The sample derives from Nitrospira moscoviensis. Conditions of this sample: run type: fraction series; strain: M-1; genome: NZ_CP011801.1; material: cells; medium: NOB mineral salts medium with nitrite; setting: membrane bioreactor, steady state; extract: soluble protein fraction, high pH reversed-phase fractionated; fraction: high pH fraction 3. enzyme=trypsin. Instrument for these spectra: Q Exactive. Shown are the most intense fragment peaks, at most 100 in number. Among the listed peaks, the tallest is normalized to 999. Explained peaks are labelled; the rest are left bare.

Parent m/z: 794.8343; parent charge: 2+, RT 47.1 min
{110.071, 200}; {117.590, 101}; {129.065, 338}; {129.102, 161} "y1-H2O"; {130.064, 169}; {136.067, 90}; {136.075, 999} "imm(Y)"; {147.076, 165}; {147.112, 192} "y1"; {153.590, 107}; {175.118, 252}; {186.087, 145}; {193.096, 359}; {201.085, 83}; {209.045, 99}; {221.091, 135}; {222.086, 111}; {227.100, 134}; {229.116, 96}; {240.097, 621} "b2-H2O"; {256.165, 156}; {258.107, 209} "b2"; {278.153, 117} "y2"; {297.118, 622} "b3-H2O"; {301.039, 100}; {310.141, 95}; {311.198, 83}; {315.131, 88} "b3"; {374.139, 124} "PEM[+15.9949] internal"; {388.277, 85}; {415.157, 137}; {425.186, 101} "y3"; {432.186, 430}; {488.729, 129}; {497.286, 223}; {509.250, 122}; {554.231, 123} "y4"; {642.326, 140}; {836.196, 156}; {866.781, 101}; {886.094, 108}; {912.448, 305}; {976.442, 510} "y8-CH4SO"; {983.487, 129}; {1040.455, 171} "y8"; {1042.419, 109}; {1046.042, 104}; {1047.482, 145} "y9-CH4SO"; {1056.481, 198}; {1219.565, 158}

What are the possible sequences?
EQGYAPEM[+15.9949]IEM[+15.9949]MK
Assignment confidence: high
Also possible: EQGYAPEM[+15.9949]IEMM[+15.9949]K - very low

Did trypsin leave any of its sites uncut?
Missed sites: 0.

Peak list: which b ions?
b2 and b3.

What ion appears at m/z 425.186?
The peak at m/z 425.186 belongs to y3, i.e. the last 3 residues (MMK), charge 1+.